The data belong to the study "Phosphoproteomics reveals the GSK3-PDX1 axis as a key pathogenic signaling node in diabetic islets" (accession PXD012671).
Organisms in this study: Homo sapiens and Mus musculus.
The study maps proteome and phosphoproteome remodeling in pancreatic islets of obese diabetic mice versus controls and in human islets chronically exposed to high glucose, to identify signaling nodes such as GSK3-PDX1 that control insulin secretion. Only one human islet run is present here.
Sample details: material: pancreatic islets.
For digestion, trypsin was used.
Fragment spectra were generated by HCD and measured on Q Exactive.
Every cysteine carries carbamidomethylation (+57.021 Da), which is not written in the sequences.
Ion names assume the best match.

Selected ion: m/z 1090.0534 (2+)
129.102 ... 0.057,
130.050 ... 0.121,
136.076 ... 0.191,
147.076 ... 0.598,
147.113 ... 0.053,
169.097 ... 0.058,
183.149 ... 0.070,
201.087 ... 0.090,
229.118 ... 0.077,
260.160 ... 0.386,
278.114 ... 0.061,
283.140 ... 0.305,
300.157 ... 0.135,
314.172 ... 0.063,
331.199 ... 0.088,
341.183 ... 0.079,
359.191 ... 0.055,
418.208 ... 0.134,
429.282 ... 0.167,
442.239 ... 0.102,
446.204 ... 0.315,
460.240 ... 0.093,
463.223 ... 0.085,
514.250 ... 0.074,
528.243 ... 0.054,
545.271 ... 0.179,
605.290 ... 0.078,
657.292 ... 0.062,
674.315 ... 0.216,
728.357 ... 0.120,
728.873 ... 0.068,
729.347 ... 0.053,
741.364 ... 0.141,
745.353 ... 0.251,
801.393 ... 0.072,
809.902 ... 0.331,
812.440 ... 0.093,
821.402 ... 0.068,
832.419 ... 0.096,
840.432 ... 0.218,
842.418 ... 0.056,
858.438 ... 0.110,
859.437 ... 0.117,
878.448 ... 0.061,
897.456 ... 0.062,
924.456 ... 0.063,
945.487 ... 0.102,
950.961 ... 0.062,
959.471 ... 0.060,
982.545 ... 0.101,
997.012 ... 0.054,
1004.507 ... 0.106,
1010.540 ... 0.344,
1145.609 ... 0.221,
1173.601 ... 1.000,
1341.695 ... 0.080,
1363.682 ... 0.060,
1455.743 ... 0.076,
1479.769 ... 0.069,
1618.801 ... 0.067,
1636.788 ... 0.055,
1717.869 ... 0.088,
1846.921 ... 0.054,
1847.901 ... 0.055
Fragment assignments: y1 at 147.113, y6 at 605.290, y8 at 832.419, y9 at 945.487, y13 at 1363.682, y16 at 1636.788, b4 at 359.191, y1-H2O at 129.102, y16-H2O(2+) at 809.902, b4-H2O at 341.183, a4 at 331.199
Suggested sequence: ITGSIADGTDGFVINLGQGTDK
Probability correct: 90%
Modifications: none; Elemental formula: C93H151N25O35; Calculated monoisotopic mass: 2178.0804 Da; Precursor mass error: +5.4 ppm; Share of listed intensity explained: 12%; Backbone bonds with an ion: 7 of 21; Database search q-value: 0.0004; Taxon: Homo sapiens; Measured neutral mass: 2178.092 Da